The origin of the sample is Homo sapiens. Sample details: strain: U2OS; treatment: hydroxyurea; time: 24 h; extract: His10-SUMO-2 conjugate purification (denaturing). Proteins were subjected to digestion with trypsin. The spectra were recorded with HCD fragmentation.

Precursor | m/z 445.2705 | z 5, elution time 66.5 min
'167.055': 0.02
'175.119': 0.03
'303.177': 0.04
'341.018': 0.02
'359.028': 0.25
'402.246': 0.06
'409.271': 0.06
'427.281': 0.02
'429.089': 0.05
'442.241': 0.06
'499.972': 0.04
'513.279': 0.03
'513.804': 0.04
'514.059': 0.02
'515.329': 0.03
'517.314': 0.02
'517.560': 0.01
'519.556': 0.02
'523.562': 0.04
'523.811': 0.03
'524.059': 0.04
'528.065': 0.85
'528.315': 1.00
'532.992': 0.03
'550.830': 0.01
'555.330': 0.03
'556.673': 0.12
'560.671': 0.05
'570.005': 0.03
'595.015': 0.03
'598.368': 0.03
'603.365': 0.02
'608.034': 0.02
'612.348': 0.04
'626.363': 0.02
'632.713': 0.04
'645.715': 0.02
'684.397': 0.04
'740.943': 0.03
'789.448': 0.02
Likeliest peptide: LGRLDAVLQRIRTGSALVQR
Posterior probability: 0.99
Mods: none | Chemical formula: C95H172N34O27 | Mass error: +1.3 ppm | Intensity explained: 19% | Residues whose order the peaks leave open: L1-R3, L8-R10, I11-G14, S15-A16
Labelled peaks: [(175.119, "y1"), (303.177, "y2"), (402.246, "y3"), (499.972, "y13+++"), (515.329, "y4"), (517.314, "b14+++"), (532.992, "y14+++"), (550.830, "y10++"), (555.330, "b5"), (556.673, "y15+++"), (570.005, "b16+++"), (595.015, "y16+++"), (598.368, "a6"), (626.363, "b6"), (632.713, "y17+++"), (684.397, "y12-NH3++"), (740.943, "y13-NH3++")]